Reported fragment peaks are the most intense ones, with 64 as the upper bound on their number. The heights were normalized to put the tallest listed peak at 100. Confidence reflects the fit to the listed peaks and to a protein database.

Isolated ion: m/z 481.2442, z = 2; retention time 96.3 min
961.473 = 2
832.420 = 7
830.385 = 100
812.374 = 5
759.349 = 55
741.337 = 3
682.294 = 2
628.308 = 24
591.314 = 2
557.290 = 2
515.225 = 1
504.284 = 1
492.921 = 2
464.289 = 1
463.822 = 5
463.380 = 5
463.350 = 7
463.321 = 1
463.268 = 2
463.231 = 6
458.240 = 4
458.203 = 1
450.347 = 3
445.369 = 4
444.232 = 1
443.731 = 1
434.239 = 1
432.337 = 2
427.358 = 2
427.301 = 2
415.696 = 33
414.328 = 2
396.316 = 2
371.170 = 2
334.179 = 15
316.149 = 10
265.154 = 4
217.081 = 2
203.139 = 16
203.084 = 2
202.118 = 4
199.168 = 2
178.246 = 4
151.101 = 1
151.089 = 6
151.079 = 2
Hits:
  SPWSGLMAL	99%
Mass error: -0.0 ppm | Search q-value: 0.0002 | Protein match: Dolichyl-diphosphooligosaccharide--protein glycosyltransferase subunit STT3B (STT3B, Q8TCJ2) | Neutral mass: 960.474 Da | Order taken from the database: S1-W3
Peak labels: 830.39 = b8, 759.35 = b7, 628.31 = b6, 203.14 = y2, 334.18 = y3, 812.37 = b8-H2O, 741.34 = b7-H2O, 371.17 = b3, 591.31 = y6, 203.08 = internal-MA, 961.47 = precursor, 458.20 = b4, 504.28 = y5, 515.23 = b5

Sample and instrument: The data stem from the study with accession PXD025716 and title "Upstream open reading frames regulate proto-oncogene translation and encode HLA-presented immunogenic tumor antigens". Sample origin: Homo sapiens. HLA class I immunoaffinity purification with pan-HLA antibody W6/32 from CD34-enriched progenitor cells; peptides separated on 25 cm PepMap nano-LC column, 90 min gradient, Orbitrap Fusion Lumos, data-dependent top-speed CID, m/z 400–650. Recorded for this sample: material: CD34-enriched hematopoietic progenitor cells from mobilized blood; clinical group: benign (no hematological malignancy); extract: HLA class I peptides (W6/32 immunoaffinity); method: nano-LC-MS/MS, Orbitrap Fusion Lumos, CID, positive. Undigested sample; no protease applied. Peptides were fragmented with CID.